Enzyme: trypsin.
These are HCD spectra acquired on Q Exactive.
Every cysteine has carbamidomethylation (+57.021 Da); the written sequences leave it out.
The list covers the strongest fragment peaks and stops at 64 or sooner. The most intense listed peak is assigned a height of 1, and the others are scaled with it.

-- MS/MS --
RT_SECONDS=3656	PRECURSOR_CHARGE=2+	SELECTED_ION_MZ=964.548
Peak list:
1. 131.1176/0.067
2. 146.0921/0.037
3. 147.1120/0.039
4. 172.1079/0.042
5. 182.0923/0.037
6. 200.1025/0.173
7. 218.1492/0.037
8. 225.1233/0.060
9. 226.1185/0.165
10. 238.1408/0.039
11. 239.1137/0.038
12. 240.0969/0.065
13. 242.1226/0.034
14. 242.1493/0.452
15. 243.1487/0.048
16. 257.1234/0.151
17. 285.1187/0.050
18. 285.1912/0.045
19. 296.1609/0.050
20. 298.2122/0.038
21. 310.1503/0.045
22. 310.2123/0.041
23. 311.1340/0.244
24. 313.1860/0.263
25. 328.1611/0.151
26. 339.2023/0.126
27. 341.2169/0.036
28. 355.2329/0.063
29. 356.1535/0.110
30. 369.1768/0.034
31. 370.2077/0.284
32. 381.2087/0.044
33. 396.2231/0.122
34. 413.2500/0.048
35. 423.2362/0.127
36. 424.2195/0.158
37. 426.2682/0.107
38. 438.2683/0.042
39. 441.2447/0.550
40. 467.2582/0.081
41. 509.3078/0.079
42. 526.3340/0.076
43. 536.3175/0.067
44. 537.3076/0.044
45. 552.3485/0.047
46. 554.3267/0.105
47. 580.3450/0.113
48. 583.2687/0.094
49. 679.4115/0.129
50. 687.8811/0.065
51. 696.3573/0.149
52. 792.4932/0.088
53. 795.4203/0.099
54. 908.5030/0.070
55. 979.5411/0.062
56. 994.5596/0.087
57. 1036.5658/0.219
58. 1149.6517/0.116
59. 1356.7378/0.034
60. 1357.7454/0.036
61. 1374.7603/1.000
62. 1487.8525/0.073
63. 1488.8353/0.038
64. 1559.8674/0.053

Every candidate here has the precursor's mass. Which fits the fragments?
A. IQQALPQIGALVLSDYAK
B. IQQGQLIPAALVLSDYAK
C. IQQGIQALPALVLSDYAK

The peptide is IQQALPQIGALVLSDYAK (A).

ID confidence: 99%
Fragment matches: 147.1120 (y1), 218.1492 (y2), 381.2087 (y3), 583.2687 (y5), 696.3573 (y6), 795.4203 (y7), 908.5030 (y8), 979.5411 (y9), 1036.5658 (y10), 1149.6517 (y11), 1374.7603 (y13), 687.8811 (y13++), 1487.8525 (y14), 242.1493 (b2), 370.2077 (b3), 441.2447 (b4), 554.3267 (b5), 1356.7378 (y13-H2O), 1357.7454 (y13-NH3), 225.1233 (b2-NH3), 423.2362 (b4-H2O), 424.2195 (b4-NH3), 536.3175 (b5-H2O), 537.3076 (b5-NH3), 413.2500 (a4), 526.3340 (a5), 172.1079 (internal QA-CO), 200.1025 (internal QA), 226.1185 (internal PQ), 257.1234 (internal QQ), 313.1860 (internal QAL), 328.1611 (internal QQA), 339.2023 (internal LPQ), 341.2169 (internal GALV), 355.2329 (internal IGAL), 396.2231 (internal PQIG), 467.2582 (internal PQIGA), 580.3450 (internal PQIGAL)